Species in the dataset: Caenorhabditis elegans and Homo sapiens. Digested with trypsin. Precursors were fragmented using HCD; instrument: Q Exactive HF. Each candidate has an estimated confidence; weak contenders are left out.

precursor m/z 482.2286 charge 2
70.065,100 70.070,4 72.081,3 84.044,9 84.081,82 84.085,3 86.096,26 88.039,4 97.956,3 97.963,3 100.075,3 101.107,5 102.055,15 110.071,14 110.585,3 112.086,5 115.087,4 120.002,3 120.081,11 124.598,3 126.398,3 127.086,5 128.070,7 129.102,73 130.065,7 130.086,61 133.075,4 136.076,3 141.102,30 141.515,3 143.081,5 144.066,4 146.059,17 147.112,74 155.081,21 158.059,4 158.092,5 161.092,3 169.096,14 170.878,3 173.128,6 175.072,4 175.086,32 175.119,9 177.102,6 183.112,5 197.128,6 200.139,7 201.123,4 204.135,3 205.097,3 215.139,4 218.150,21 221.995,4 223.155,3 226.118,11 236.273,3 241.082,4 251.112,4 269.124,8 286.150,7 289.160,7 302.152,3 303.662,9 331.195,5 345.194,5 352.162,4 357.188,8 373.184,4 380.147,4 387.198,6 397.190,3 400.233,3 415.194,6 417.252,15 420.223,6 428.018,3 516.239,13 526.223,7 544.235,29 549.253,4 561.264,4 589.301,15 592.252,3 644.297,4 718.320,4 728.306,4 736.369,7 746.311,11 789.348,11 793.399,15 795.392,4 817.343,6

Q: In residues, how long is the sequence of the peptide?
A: Its length is 7 residues.

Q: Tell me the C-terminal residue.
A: The residue is lysine (K).

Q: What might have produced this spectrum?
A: EREEW(ox)AK (0.90)

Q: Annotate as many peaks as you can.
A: 84.044 (imm(E-H2O)), 84.081 (imm(K-NH3)), 101.107 (imm(K)), 102.055 (a1), 112.086 (imm(R-NH3)), 129.102 (y1-H2O), 130.086 (y1-NH3), 147.112 (y1), 200.139 (y2-H2O), 201.123 (y2-NH3), 218.150 (y2), 269.124 (b2-NH3), 286.150 (b2), 387.198 (a3), 415.194 (b3), 420.223 (y3), 516.239 (a4), 526.223 (b4-H2O), 544.235 (b4), 728.306 (b5-H2O), 746.311 (b5), 789.348 (a6), 817.343 (b6)

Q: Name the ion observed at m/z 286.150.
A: mz=286.150; ion=b2; description=the first 2 residues (ER), charge 1+